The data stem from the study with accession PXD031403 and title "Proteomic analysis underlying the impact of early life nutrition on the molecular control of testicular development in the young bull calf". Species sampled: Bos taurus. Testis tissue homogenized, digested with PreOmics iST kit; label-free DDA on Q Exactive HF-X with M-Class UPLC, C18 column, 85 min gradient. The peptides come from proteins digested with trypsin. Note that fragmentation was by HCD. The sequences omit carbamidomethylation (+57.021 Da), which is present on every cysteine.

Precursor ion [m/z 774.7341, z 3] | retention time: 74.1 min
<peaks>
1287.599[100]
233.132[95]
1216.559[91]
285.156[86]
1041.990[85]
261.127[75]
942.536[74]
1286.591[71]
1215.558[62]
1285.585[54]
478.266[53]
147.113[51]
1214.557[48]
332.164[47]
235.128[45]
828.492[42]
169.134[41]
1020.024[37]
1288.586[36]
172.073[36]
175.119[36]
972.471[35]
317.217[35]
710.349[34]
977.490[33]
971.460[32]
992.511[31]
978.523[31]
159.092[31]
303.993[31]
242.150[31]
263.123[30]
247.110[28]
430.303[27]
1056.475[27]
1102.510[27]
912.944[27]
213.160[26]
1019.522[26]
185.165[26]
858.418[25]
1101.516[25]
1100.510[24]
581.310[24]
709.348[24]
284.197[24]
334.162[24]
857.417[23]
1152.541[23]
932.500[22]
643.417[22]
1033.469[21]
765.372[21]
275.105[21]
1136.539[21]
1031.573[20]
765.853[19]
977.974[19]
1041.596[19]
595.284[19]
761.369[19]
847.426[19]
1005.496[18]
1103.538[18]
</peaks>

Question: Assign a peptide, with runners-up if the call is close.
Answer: NGLLTEHNICEVNGQNVIGLK
Posterior probability: 99%

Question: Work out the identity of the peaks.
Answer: 147.113 is y1 +K; 317.217 is y3 +GL; 430.303 is y4 +I; 643.417 is y6 +NV; 828.492 is y8 +GQ; 942.536 is y9 +N; 1041.596 is y10 +V; 1019.522 is y18(2+); 172.073 is b2 +NG; 285.156 is b3 +L; 992.511 is b9; 1152.541 is b10 +C; 284.197 is int. GLL; 1020.024 is y18(2+) M+1

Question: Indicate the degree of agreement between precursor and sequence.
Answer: That is an error of +0.3 ppm, since the calculated m/z is 774.7339.

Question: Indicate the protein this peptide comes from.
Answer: Syndecan binding protein (SDCBP, A0AAA9SP21), residues 292 to 312.

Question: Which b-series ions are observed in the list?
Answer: b2, b3, b9 and b10.

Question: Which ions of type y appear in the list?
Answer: y1, y3, y4, y6, y8, y9, y10 and y18.